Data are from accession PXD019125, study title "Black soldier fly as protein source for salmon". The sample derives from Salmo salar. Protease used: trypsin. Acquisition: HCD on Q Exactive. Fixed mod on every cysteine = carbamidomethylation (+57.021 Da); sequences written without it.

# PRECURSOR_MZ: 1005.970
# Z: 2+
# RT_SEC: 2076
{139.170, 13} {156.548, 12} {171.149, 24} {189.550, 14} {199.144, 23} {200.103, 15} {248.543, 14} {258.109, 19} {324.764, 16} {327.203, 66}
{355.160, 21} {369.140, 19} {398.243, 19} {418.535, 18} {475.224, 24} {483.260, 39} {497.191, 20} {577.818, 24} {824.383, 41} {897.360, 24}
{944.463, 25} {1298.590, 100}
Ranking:
1. VVQAADEPAADKPDEPMDI 0.90
Elemental formula: C85H135N21O33S
Theoretical neutral mass: 2009.9252 Da
Explained intensity: 59%
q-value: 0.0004
From protein: Proteasome subunit alpha type (PSA1, B5X6P1)
Taxon: Salmo salar
Observed mass: 2009.925 Da
Marked peaks: 171.149 a(2)+ | 199.144 b(2)+ | 200.103 QA internal | 258.109 AAD internal | 327.203 b(3)+ | 355.160 PAAD internal | 398.243 b(4)+ | 475.224 y(4)+ | 483.260 PAADK internal | 1298.590 y(12)+